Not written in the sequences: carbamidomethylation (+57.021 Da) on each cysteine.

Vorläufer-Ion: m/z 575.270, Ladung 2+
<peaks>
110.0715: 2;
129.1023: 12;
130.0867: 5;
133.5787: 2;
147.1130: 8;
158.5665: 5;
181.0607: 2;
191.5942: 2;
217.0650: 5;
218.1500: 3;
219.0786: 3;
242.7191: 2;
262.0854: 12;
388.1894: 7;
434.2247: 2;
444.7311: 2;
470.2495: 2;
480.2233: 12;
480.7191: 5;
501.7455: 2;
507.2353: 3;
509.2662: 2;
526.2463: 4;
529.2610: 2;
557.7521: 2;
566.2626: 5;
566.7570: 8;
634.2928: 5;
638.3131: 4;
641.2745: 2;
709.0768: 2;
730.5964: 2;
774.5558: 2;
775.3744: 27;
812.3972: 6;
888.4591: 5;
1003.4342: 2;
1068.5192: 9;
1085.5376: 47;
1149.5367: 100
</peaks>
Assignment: M[Oxidation]NLHEYQAK
Certainty: almost certain
Also possible: none close
Modified residues: oxidation on M1
Calculated mass: 1148.5284 Da
Intensity explained: 61%
Backbone bonds with an ion: 6 of 8
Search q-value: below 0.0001
Source protein: Succinate--CoA ligase [ADP-forming] subunit beta (sucC, P0A838)
Position in protein: 1-9
Fragment assignments:
<peaks>
110.0715: 2 Imm-H;
129.1023: 12 y1-H2O;
130.0867: 5 y1-NH3;
133.5787: 2 unassigned;
147.1130: 8 y1;
158.5665: 5 unassigned;
181.0607: 2 unassigned;
191.5942: 2 unassigned;
217.0650: 5 unassigned;
218.1500: 3 y2;
219.0786: 3 unassigned;
242.7191: 2 unassigned;
262.0854: 12 b2;
388.1894: 7 y6++;
434.2247: 2 unassigned;
444.7311: 2 y7++;
470.2495: 2 unassigned;
480.2233: 12 unassigned;
480.7191: 5 unassigned;
501.7455: 2 unassigned;
507.2353: 3 unassigned;
509.2662: 2 y4;
526.2463: 4 unassigned;
529.2610: 2 unassigned;
557.7521: 2 unassigned;
566.2626: 5 precursor-H2O++;
566.7570: 8 precursor-NH3++;
634.2928: 5 unassigned;
638.3131: 4 y5;
641.2745: 2 b5;
709.0768: 2 unassigned;
730.5964: 2 unassigned;
774.5558: 2 unassigned;
775.3744: 27 y6;
812.3972: 6 unassigned;
888.4591: 5 y7;
1003.4342: 2 b8;
1068.5192: 9 unassigned;
1085.5376: 47 unassigned;
1149.5367: 100 precursor
</peaks>

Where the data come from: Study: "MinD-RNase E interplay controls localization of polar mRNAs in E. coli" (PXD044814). Taxonomy: Escherichia coli. Conditions of this sample: strain: chi1488 (minicell-producing); material: minicells (cell poles); extract: anti-GFP pull-down of MS2-GFP-bound RNA, on-bead tryptic digest. Proteins were digested with trypsin. Run on Q Exactive Plus. Multiply charged fragments may be listed at their singly charged m/z, since the data were charge-deconvoluted.